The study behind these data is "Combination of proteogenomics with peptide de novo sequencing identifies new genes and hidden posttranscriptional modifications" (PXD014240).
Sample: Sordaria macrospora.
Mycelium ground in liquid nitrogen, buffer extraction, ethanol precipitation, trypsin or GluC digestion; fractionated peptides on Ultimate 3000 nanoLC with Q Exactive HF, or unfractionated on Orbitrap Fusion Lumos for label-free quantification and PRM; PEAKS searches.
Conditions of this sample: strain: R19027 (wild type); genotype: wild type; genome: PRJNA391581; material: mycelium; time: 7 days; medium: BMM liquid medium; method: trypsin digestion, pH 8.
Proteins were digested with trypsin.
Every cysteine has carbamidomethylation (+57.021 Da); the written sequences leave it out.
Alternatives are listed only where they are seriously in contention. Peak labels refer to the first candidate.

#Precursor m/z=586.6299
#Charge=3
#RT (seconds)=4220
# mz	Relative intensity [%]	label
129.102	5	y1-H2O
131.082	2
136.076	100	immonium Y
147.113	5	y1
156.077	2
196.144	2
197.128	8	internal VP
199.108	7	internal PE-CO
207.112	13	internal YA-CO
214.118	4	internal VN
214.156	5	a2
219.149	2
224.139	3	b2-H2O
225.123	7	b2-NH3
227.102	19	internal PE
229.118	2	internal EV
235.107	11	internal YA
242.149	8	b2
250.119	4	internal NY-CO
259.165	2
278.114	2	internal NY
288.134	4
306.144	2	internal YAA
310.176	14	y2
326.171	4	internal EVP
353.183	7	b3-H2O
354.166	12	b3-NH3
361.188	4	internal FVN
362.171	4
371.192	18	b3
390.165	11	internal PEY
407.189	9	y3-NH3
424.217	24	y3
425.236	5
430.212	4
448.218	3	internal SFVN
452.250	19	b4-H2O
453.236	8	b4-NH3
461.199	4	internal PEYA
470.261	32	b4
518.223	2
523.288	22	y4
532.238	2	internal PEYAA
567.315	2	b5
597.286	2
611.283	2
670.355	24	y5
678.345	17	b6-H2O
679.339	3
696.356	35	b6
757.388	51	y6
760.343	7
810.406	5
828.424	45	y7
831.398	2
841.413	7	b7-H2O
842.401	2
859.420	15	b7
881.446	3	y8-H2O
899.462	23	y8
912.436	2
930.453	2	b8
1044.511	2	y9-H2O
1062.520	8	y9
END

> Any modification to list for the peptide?
Negative.

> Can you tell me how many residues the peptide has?
Peptide length = 15 residues.

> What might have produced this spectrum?
QLEVPEYAASFVNYK
How sure: almost certain

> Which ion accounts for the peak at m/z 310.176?
The peak at m/z 310.176 comes from y2, that is, the last 2 residues (YK), charge 1+.

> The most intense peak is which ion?
m/z 136.076 is labelled immonium Y, which refers to the immonium ion of tyrosine.

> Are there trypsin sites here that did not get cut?
No, none.